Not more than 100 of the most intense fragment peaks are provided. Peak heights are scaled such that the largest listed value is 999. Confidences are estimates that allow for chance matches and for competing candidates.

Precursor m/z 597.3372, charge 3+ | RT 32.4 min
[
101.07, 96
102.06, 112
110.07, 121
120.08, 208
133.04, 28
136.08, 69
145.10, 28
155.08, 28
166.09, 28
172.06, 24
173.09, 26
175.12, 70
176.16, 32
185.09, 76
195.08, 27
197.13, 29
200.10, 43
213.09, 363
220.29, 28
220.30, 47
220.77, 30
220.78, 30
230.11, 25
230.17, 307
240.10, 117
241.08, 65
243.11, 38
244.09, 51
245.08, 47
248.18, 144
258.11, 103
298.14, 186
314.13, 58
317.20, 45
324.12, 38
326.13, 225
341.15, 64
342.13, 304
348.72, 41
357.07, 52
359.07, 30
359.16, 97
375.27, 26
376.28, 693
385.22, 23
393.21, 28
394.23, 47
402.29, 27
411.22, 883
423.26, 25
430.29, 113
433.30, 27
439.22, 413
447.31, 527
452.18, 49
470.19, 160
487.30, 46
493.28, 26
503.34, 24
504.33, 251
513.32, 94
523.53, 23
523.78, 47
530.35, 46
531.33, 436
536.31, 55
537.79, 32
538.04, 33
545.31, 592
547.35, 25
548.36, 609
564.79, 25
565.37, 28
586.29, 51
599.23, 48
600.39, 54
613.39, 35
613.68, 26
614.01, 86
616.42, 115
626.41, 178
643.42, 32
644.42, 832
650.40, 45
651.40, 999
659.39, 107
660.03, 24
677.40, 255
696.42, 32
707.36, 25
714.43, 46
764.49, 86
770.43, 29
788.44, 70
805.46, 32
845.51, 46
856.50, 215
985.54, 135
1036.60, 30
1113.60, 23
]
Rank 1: [TMT6plex]-SITLPDEQETAK[TMT6plex]
Confidence: 99%
Close rivals: none in contention
Mods: a TMT 6/10/11-plex tag on the N-terminus and a TMT 6/10/11-plex tag on K12
Error: +1.3 ppm
Share of listed intensity explained: 46%
Cleavages seen: 10 of 11
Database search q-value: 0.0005
Observed mass: 1788.990 Da
Peak identities:
mz,ion
101.07,Imm-Q
102.06,Imm-E
230.17,intact tag
317.20,b_1+
324.12,int. PDE-H2O
341.15,int. QET-H2O
342.13,int. PDE
359.16,int. QET
376.28,y_1+
394.23,y_5-H2O++
402.29,a_2+
430.29,b_2+
447.31,y_2+
470.19,int. PDEQ
503.34,a_3+
513.32,b_3-H2O+
530.35,y_3-H2O+
531.33,b_3+
548.36,y_3+
564.79,y_8-H2O++
599.23,int. PDEQE
616.42,a_4+
626.41,b_4-H2O+
644.42,b_4+
659.39,y_4-H2O+
677.40,y_4+
788.44,y_5-NH3+
805.46,y_5+
856.50,b_6+
985.54,b_7+
1113.60,b_8+

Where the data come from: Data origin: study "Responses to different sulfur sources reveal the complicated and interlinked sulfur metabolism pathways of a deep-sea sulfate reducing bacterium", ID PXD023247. Sample organism: Oceanidesulfovibrio marinus. A sulfate-reducing bacterium isolated from deep-sea cold seep sediment was grown in sulfate-reducing medium with different added sulfur sources (sulfate, thiosulfate, sulfite, sulfide) or incubated in situ at a cold seep versus the laboratory, and its proteome was compared by TMT-labelled quantitative proteomics. The runs are high-pH reverse-phase fractions of a pooled TMT-labelled peptide mixture. The sample: run type: fraction series; strain: CS1; material: cells. Proteins were proteolysed with trypsin. MS instrument: Q Exactive Plus | fragmentation: HCD.